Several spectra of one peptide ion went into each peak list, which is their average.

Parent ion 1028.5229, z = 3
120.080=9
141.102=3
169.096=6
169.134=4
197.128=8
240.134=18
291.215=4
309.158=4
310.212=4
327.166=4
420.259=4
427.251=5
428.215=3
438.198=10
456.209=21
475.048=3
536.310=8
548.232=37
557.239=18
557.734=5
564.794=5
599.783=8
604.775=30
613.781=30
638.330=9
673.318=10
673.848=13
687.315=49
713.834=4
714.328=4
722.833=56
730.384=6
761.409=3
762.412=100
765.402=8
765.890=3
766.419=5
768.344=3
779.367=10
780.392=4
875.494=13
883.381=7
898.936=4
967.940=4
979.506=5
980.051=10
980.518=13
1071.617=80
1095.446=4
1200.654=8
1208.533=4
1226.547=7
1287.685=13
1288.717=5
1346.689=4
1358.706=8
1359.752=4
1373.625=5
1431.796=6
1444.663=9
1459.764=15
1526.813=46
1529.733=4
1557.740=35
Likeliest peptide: [iTRAQ4plex]-RGS[Phospho]GSVDETLFALPAASEPVIPSSAEK[iTRAQ4plex]
Confidence: 50%
Also possible: [iTRAQ4plex]-RGSGS[Phospho]VDETLFALPAASEPVIPSSAEK[iTRAQ4plex] 45%
Same sequence; the site is what is uncertain.
Assignments for the first candidate: imm(F) at 120.08, internal-PA-CO at 141.10, internal-PA at 169.10, internal-PV-CO at 169.13, internal-PV at 197.13, internal-PAA at 240.13, y1 at 291.22, internal-PVI at 310.21, internal-PAAS at 327.17, y2 at 420.26, b3-H3PO4 at 427.25, internal-PAASE at 456.21, y9++ at 536.31, b9-H2O++ at 548.23, b9++ at 557.24, b9++ M+1 at 557.73, b10-H3PO4++ at 564.79, b10-H2O++ at 604.78, b10++ at 613.78, b11-H3PO4++ at 638.33, b12-H3PO4++ at 673.85, b11++ at 687.32, b12-H2O++ at 713.83, b12-NH3++ at 714.33, b12++ at 722.83, b13-H3PO4++ at 730.38, y6 at 762.41, b6 at 768.34, b13++ at 779.37, y7 at 875.49, b7 at 883.38, b16++ at 898.94, y9 at 1071.62, b9-H2O at 1095.45, y10 at 1200.65, b10-H2O at 1208.53, b10 at 1226.55, y11 at 1287.69, b12-H3PO4 at 1346.69, y12 at 1358.71, b11 at 1373.63, b12 at 1444.66, b13-H3PO4 at 1459.76, y14 at 1526.81, a13 at 1529.73, b13 at 1557.74

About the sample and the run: The sample was prepared from Mus musculus. Fragmentation type: HCD.